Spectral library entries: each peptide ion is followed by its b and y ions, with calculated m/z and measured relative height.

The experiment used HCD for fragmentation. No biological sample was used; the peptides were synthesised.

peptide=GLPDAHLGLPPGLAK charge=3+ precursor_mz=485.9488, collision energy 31
(147.1128,14) y1
(171.1128,8) b2
(194.6314,1) y4 2+
(218.1499,2) y2
(268.1656,1) b3
(291.6841,2) y6 2+
(296.1479,4) b6 2+
(383.1925,1) b4
(388.2554,1) y4
(433.2789,1) y9 2+
(454.2296,1) b5
(486.2691,100) b10 2+
(501.8084,3) y10 2+
(534.7955,1) b11 2+
(537.3269,1) y11 2+
(582.3610,7) y6
(591.2885,4) b6
(594.8404,2) y12 2+
(643.3668,6) y13 2+
(704.3726,5) b7
(752.4665,6) y8
(761.3940,1) b8
(865.5505,1) y9
(874.4781,1) b9

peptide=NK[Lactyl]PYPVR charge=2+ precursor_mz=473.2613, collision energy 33
(175.1190,10) y1
(267.6554,1) y4 2+
(274.1874,1) y2
(315.1663,19) b2
(316.1818,2) y5 2+
(371.2401,13) y3
(386.2054,1) b6 2+
(412.2191,1) b3
(416.2398,1) y6 2+
(534.3035,7) y4
(631.3562,100) y5
(831.4723,1) y6

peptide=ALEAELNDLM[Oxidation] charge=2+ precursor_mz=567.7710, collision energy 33
(166.0532,100) y1
(185.1284,44) b2
(279.1373,24) y2
(314.1711,23) b3
(385.2082,12) b4
(394.1642,5) y3
(508.2072,9) y4
(514.2507,14) b5
(621.2913,5) y5
(627.3348,4) b6
(750.3339,18) y6
(856.4047,3) b8

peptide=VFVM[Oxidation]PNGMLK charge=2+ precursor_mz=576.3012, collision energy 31
(147.1128,26) y1
(247.1441,90) b2
(260.1969,17) y2
(330.1809,6) y6 2+
(346.2125,28) b3
(391.2374,3) y3
(403.6986,16) y7 2+
(448.2588,10) y4
(453.2328,5) y8 2+
(493.2479,7) b4
(526.7670,3) y9 2+
(562.3018,6) y5
(590.3007,1) b5
(659.3545,100) y6
(806.3899,29) y7
(892.4056,2) b8
(905.4583,29) y8
(1005.4896,1) b9
(1052.5267,5) y9

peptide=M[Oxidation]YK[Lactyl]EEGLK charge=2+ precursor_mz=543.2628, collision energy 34
(147.1128,51) y1
(260.1969,10) y2
(288.1554,1) y5 2+
(311.1060,6) b2
(317.2183,40) y3
(385.1573,1) b5 2+
(388.2134,8) y6 2+
(446.2609,32) y4
(469.7451,10) y7 2+
(511.2221,18) b3
(575.3035,71) y5
(640.2647,3) b4
(775.4196,100) y6
(826.3287,2) b6
(938.4829,37) y7

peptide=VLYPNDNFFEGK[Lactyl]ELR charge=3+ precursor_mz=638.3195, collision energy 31
(175.1190,52) y1
(213.1598,64) b2
(288.2030,37) y2
(309.1845,2) y4 2+
(337.6952,2) y5 2+
(376.2231,5) b3
(417.2456,29) y3
(473.2758,2) b4
(475.7507,6) y7 2+
(606.3064,1) y9 2+
(617.3617,9) y4
(674.3832,90) y5
(748.8564,2) b12 2+
(769.3677,6) y12 2+
(803.4258,100) y6
(816.3887,25) b7
(950.4942,40) y7
(963.4570,28) b8
(1097.5626,1) y8
(1211.6055,1) y9
(1326.6324,1) y10
(1440.6754,2) y11

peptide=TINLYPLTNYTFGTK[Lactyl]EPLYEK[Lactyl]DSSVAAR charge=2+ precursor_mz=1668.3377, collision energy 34
(175.1190,17) y1
(215.1390,23) b2
(246.1561,6) y2
(317.1932,11) y3
(329.1819,100) b3
(442.2660,24) b4
(503.2936,7) y5
(590.3256,39) y6
(705.3526,9) y7
(905.4687,16) y8
(1034.5112,11) y9
(1197.5746,9) y10
(1407.7114,37) y12
(1536.7540,9) y13
(1894.9392,5) y16